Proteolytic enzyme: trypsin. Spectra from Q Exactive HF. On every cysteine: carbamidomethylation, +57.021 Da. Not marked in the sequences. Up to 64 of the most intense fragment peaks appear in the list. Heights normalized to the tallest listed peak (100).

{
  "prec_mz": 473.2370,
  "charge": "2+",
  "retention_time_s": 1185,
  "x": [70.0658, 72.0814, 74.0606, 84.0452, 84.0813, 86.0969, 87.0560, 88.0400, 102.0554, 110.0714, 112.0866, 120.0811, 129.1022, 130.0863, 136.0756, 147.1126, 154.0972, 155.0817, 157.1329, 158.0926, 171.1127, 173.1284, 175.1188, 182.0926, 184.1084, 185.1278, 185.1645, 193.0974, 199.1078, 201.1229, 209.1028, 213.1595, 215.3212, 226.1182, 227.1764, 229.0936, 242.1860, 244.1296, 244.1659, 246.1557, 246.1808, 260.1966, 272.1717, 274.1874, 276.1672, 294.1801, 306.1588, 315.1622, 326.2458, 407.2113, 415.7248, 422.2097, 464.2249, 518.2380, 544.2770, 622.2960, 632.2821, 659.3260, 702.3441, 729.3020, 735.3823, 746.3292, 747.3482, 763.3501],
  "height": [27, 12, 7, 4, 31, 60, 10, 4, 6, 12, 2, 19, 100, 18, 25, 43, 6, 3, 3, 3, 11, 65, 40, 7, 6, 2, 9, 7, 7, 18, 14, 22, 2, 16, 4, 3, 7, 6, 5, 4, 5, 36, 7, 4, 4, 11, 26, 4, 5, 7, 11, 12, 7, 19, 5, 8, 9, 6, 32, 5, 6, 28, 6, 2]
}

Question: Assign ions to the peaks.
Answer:
y1-H2O	129.1022
y1	147.1126
y6	702.3441
immonium K-NH3	84.0813
immonium Y	136.0756
immonium F	120.0811
y1-NH3	130.0863
b2-H2O	226.1182
y7++	415.7248
y2	294.1801
precursor-H2O++	464.2249
y7-NH3++	407.2113
immonium T	74.0606
b2	244.1296
y4	544.2770
a1	88.0400

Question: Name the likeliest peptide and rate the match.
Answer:
1. DKGTSYFK, probability 99%

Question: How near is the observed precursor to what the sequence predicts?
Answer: The m/z calculates to 473.2374, so the error is -1.0 ppm.

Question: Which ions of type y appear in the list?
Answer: y1, y2, y4, y6 and y7.